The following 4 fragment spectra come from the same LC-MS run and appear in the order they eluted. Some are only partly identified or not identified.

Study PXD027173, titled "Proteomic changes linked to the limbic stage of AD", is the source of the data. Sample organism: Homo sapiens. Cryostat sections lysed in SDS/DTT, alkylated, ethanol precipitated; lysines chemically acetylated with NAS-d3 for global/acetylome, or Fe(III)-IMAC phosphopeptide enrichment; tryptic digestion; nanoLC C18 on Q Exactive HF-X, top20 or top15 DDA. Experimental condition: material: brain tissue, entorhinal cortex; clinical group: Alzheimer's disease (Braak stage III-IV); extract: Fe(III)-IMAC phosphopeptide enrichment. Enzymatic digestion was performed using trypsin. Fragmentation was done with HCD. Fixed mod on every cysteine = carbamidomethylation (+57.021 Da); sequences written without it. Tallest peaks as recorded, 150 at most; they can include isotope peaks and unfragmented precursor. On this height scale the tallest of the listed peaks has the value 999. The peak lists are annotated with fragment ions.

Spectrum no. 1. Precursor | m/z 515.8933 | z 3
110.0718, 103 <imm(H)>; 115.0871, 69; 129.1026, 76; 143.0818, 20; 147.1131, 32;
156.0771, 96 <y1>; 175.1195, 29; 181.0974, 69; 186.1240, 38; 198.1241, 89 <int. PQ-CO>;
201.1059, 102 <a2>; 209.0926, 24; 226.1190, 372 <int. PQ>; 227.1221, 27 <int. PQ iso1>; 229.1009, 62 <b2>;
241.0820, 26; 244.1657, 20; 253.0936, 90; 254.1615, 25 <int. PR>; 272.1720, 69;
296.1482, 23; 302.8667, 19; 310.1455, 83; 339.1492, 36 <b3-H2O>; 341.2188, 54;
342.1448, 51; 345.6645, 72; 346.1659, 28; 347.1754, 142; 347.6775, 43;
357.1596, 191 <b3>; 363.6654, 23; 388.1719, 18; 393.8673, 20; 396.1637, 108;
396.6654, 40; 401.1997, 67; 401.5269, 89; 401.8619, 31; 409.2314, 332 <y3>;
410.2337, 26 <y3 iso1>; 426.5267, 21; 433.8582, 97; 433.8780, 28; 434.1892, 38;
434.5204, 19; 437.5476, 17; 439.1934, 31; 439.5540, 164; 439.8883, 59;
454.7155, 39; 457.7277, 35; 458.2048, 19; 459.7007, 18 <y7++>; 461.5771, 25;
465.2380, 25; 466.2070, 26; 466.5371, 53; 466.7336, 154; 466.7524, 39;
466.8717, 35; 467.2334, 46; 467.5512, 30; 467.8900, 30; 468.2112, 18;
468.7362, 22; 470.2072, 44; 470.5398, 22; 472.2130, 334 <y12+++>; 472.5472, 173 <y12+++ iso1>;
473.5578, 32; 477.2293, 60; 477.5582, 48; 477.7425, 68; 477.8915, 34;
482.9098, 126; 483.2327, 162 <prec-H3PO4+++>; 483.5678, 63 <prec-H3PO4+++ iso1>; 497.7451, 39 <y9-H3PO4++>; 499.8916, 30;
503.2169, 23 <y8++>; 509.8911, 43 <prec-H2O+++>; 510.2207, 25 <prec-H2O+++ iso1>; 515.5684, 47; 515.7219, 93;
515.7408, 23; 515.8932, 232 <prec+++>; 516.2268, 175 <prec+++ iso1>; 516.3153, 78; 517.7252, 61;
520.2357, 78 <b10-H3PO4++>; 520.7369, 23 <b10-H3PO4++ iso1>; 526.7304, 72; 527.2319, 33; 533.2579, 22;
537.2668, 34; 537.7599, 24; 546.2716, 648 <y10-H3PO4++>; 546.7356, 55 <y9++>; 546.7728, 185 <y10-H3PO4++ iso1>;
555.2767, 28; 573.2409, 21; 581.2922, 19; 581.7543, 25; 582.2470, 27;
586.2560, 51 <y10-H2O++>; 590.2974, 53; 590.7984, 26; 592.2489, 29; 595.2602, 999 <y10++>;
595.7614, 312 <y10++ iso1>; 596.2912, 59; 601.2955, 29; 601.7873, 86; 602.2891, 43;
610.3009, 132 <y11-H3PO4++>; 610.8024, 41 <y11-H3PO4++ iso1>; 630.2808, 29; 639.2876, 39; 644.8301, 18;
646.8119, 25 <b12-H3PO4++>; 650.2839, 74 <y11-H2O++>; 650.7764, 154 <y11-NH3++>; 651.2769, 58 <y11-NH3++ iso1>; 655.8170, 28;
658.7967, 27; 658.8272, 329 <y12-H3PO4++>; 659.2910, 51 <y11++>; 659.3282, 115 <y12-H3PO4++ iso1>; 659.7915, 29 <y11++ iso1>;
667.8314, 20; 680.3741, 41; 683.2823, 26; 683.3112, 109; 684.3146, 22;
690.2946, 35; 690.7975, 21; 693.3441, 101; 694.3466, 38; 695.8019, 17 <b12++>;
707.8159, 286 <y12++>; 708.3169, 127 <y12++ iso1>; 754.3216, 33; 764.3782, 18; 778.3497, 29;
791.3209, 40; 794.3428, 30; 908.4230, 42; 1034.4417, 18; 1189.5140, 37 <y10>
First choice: MPQPSSGRES(ph)PRH [fairly confident]; MPQPSS(ph)GRESPRH [doubtful]
These differ only in where the modification sits.
PTMs: phosphorylation on S10
Elemental formula: C59H97N22O23PS
Backbone bonds with an ion: 8 of 12

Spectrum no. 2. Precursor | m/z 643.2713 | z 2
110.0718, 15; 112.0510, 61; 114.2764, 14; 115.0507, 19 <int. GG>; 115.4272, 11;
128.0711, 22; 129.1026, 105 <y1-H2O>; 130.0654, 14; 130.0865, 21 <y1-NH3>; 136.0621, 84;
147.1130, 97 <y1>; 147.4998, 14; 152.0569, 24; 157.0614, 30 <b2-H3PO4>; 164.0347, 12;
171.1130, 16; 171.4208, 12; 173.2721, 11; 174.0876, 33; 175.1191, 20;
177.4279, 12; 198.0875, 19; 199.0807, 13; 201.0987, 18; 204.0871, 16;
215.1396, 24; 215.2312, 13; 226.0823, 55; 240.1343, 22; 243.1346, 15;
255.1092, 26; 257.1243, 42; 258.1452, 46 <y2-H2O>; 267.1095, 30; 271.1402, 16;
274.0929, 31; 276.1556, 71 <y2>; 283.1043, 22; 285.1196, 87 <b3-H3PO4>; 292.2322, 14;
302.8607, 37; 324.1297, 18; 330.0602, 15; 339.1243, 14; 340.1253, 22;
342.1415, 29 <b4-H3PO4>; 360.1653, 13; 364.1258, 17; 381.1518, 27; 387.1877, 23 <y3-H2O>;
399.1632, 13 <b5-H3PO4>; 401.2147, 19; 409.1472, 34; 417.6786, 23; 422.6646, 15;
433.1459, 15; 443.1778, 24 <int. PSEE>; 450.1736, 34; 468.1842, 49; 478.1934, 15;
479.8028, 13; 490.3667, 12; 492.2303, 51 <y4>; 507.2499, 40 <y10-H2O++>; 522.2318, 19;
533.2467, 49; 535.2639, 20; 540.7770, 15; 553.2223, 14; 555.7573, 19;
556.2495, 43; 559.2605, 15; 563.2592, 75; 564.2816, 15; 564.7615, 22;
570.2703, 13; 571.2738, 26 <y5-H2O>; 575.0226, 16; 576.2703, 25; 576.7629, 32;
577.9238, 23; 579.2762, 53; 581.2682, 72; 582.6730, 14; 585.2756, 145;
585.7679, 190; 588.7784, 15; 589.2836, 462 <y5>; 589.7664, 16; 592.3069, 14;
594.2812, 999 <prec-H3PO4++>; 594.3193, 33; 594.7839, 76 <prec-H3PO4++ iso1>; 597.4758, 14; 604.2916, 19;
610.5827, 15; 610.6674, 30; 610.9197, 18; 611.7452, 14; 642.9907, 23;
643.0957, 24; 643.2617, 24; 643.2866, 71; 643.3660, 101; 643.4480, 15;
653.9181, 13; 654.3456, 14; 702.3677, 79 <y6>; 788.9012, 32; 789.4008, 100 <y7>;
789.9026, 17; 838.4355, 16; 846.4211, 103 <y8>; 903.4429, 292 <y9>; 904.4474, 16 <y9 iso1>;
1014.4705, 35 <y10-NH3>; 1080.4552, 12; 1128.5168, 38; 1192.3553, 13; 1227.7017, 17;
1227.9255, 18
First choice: SS(ph)QGGSLPSEEK [tentative]; S(ph)SQGGSLPSEEK [tentative]
These differ only in where the modification sits.

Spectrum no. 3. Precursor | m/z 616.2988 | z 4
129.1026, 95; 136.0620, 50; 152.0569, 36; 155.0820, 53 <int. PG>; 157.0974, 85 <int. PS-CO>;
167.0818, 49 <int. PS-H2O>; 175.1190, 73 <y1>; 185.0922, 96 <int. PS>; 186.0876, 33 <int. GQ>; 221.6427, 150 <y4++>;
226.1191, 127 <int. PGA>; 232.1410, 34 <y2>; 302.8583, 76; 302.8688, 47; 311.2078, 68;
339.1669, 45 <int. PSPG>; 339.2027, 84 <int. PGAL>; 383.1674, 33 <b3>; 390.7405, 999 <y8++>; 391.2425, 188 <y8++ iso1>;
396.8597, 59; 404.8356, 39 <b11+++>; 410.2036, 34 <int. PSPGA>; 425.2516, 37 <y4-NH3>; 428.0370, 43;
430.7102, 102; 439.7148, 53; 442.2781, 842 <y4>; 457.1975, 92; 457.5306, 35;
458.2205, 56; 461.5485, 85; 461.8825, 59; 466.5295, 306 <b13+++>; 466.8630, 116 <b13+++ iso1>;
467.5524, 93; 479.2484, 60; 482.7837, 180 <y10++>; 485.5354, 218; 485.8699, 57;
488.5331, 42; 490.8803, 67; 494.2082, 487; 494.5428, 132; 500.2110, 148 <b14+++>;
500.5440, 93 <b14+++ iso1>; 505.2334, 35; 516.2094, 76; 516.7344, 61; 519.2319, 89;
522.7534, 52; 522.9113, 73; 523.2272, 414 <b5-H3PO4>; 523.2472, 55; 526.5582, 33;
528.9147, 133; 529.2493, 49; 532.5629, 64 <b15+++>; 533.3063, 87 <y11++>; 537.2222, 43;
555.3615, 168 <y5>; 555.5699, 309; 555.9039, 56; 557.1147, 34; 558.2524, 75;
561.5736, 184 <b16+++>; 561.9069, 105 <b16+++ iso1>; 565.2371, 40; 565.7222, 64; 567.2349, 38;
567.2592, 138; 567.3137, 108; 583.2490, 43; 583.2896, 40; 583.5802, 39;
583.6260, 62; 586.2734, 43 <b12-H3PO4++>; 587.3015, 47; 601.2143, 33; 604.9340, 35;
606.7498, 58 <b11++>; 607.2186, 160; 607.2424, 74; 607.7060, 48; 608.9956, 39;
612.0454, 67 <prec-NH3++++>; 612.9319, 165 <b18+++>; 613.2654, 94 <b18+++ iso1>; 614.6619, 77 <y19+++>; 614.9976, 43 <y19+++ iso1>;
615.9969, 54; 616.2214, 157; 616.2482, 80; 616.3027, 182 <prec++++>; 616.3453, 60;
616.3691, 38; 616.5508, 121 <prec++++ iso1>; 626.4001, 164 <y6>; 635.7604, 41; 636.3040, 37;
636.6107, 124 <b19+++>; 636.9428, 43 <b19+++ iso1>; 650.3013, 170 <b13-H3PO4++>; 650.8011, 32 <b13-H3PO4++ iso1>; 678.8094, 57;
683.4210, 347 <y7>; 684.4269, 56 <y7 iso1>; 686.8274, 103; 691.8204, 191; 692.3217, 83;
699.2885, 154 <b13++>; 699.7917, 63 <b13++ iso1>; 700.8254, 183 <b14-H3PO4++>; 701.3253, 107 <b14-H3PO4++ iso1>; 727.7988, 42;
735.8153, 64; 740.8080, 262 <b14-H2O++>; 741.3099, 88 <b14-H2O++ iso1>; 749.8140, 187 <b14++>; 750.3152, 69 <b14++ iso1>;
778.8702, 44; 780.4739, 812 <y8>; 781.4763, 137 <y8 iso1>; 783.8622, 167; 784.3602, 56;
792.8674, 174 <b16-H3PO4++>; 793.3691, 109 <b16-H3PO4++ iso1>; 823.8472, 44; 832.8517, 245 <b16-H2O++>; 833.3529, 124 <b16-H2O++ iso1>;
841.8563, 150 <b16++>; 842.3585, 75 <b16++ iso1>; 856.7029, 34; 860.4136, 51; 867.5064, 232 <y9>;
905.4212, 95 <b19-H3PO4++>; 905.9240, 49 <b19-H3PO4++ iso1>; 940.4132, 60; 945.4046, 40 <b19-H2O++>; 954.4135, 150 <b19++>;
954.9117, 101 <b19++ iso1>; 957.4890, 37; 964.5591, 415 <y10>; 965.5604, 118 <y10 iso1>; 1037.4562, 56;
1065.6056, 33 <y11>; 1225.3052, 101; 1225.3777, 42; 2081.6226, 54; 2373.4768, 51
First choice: (pyro)-QRDAS(ph)PGRGSHGQTPSPGALPLGR [fairly confident]
PTMs: cyclisation to pyroglutamate on the N-terminus and phosphorylation on S5
Elemental formula: C99H161N36O36P
Backbone bonds with an ion: 13 of 23

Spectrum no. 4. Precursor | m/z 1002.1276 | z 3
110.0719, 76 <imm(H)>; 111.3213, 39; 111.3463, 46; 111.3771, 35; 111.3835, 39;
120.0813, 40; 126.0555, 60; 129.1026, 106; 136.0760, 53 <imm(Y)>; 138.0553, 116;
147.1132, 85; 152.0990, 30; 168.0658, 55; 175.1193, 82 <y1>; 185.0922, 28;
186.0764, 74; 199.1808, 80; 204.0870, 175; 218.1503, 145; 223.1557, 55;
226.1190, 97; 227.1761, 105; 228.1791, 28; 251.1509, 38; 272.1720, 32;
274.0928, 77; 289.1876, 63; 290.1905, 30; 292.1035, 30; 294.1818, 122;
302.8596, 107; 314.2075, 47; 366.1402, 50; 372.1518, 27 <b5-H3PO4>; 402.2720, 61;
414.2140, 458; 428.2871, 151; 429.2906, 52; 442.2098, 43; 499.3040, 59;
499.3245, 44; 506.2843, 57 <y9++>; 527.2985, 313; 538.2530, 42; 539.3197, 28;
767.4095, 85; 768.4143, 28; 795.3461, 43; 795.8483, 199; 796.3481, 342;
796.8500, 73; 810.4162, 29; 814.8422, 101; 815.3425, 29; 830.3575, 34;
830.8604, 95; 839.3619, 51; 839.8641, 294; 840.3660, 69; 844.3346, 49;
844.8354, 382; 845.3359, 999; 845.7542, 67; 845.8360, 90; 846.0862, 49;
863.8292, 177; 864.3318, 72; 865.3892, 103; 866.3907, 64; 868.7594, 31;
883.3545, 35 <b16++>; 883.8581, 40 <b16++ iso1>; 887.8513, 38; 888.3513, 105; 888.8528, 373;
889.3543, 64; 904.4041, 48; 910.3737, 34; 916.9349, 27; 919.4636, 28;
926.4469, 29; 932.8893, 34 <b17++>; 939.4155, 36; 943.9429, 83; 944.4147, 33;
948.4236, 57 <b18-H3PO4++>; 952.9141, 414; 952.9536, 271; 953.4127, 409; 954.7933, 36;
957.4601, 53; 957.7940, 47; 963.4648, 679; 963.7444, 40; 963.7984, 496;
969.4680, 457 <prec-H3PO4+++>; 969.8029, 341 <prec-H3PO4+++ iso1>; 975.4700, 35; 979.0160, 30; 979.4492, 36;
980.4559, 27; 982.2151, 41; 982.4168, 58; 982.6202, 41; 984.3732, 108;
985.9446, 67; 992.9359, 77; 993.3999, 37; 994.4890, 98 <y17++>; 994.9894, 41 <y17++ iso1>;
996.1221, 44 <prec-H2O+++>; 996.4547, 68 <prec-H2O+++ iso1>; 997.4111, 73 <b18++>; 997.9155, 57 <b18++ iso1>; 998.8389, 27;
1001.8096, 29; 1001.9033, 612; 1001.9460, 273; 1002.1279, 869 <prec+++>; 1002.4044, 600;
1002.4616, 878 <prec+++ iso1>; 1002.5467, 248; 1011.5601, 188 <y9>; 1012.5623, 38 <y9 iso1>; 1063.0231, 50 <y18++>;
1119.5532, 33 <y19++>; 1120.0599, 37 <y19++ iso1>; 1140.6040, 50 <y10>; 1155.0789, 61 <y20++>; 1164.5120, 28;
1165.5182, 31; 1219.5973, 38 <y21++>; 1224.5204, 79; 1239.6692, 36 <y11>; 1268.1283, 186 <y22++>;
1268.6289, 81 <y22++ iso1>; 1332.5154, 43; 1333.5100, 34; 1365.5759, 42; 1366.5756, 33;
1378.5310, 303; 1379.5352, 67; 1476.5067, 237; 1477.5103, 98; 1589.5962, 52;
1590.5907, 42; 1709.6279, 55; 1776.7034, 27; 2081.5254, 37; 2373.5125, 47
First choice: T(ph)GGSSPEALHRPYGCDVEPQALNEAIR [tentative]; TGGSS(ph)PEALHRPYGCDVEPQALNEAIR [doubtful]; TGGS(ph)SPEALHRPYGCDVEPQALNEAIR [doubtful]
These differ only in where the modification sits.